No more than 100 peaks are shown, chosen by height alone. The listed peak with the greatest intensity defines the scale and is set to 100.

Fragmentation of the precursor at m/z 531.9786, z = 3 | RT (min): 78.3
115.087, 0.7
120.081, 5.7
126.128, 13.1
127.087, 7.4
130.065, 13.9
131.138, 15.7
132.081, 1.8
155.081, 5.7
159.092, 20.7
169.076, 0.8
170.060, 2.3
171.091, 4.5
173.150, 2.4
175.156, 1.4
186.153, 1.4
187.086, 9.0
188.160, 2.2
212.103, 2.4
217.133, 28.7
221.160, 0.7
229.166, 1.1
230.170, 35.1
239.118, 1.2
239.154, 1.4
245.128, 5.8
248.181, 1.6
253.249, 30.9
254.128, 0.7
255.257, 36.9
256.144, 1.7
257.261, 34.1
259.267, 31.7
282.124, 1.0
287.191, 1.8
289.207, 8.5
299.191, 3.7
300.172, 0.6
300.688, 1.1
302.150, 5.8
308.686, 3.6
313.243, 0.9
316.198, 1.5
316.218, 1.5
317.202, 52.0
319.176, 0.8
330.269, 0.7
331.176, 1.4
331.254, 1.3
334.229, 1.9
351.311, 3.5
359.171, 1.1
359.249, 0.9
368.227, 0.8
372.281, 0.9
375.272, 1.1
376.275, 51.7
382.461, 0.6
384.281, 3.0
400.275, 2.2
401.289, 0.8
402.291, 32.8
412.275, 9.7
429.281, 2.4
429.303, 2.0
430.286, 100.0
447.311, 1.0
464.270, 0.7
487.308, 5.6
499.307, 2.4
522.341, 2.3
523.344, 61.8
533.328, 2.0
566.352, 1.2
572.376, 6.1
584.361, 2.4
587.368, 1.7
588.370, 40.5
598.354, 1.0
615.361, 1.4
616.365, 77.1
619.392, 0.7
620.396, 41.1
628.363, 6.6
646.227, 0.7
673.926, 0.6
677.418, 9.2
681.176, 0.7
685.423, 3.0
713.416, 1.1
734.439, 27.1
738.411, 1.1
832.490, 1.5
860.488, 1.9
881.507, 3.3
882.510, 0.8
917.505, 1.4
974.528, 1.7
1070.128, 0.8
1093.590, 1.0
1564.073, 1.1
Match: (+229.16)-SLWPFGGPFK(+229.16), secure
Modifications: a TMT 6/10/11-plex tag on the N-terminus and a TMT 6/10/11-plex tag on K10; Calculated monoisotopic mass: 1592.9121 Da; Mass error: +1.2 ppm; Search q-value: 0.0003; From protein: p54 protein (p54, O49927); Residues: 279-288; Observed mass: 1592.914 Da
Annotated peaks: immonium F (120.081) | tag reporter (126.128) | GP-CO internal (127.087) | tag reporter (131.138) | GP internal (155.081) | immonium W (159.092) | GGP internal (212.103) | PF-CO internal (217.133) | intact tag (230.170) | PF internal (245.128) | a1 (289.207) | LW internal (300.172) | PFG internal (302.150) | b1 (317.202) | PFGG internal (359.171) | y1-NH3 (359.249) | y1 (376.275) | a2 (402.291) | b2-H2O (412.275) | b2 (430.286) | y2 (523.344) | a3 (588.370) | b3-H2O (598.354) | b3 (616.365) | y3 (620.396) | y4 (677.418) | a4 (685.423) | b4 (713.416) | y5 (734.439) | a5 (832.490) | b5 (860.488) | y6 (881.507) | y6 iso1 (882.510) | b6 (917.505) | b7 (974.528)

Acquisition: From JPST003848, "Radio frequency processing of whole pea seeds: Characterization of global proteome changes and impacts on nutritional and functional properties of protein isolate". The sample analysed here came from Lathyrus oleraceus subsp. oleraceus. Sample details: material: seed protein isolate. The peptides result from digestion with trypsin. Measurements were performed with Q Exactive as the instrument.